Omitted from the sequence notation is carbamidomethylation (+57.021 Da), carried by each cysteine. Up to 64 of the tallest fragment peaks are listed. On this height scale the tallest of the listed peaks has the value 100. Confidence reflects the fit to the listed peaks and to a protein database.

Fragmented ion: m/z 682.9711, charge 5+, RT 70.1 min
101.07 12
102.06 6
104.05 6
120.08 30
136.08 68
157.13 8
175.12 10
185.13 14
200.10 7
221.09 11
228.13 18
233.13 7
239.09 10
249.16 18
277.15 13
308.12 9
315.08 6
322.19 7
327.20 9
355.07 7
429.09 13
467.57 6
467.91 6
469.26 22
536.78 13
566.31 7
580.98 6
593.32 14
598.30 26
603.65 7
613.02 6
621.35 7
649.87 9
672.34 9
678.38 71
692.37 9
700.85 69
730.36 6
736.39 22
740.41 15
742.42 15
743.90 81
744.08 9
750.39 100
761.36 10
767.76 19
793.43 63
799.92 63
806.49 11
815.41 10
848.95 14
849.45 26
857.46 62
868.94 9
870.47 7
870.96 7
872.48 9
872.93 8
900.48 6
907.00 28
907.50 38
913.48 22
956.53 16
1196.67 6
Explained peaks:
175.12 → y1+ +R
536.78 → y9++
593.32 → y10++ +L
649.87 → y11++ +L
678.38 → y12++ +G
743.90 → y13++ +M
793.43 → y14++ +V
857.46 → y15++ +Q
907.00 → y16++ +V
956.53 → y17++ +V
621.35 → b5+
277.15 → b7+++ +AH
900.48 → b8+ +A
672.34 → b12++
700.85 → b13++ +G
467.57 → b13+++
750.39 → b14++ +V
799.92 → b15++ +V
849.45 → b16++ +V
913.48 → b17++ +Q
740.41 → y6-NH3+
848.95 → y15-NH3++
872.48 → a8+
157.13 → int(AL-CO)
185.13 → int(AL)
200.10 → int(QA)
228.13 → int(LN)
327.20 → int(VVQ)
101.07 → Q immonium
104.05 → M immonium
467.91 → b13+++ iso1
907.50 → y16++ iso1
Rank 1: IRHVDAHATLNDGVVVQVMGLLSNNNQALRR
Estimated confidence: 0.99
Other possibilities: none close
Modified residues: none
Monoisotopic mass: 3409.8113 Da
Precursor mass error: +2.3 ppm
Bonds covered: 15 of 30
Protein's organism: Homo sapiens

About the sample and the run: Sample organism: Homo sapiens. Experimental condition: strain: Jurkat; extract: K-GG peptide immunoprecipitation; method: SILAC triple labelling (light/medium/heavy), basic reversed-phase fractionation; fraction: basic reversed-phase fraction 3. Proteolytic enzyme: trypsin. Fragmentation technique: HCD.